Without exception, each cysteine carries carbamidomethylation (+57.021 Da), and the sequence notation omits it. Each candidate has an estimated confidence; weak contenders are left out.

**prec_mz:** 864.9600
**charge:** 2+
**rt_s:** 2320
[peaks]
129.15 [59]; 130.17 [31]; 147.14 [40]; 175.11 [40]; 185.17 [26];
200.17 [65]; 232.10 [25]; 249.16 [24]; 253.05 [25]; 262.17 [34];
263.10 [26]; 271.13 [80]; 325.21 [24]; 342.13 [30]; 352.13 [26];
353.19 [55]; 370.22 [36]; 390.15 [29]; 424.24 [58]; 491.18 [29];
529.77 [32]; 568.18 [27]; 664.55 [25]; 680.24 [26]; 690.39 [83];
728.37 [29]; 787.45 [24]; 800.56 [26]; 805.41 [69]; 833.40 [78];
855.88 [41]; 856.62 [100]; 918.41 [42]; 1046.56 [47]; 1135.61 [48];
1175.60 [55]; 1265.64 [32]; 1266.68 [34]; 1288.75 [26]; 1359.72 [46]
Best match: QAAVAIEKLDAGATGADK
Estimated confidence: very strong
Not ruled out: none
Error: +0.0 ppm
Cleavages seen: 13 of 17
Neutral mass: 1727.905 Da
Stretches of unproven order: Q1-A2, A11-A13, G15-A16
What each peak is:
129.15 y1-H2O
147.14 y1
200.17 b2
253.05 b3-H2O
262.17 y2
271.13 b3
342.13 a4
352.13 b4-H2O
353.19 b4-NH3
370.22 b4
390.15 y4
424.24 b5-NH3
491.18 y5
680.24 y14^2+
690.39 y8
787.45 y9-H2O
805.41 y9
855.88 precursor-H2O^2+
918.41 y10
1046.56 y11
1175.60 y12
1288.75 y13
1359.72 y14

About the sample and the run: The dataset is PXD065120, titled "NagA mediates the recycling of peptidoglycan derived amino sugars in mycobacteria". The sample under study is from Mycolicibacterium smegmatis. Experimental condition: material: whole cells; medium: Middlebrook 7H9; time: mid-exponential phase (OD600 0.8); genotype: nagA deletion mutant. The protease here was trypsin. Mass spectrometer: Orbitrap Fusion. Low-resolution MS/MS; allow 0.5 m/z on fragment masses.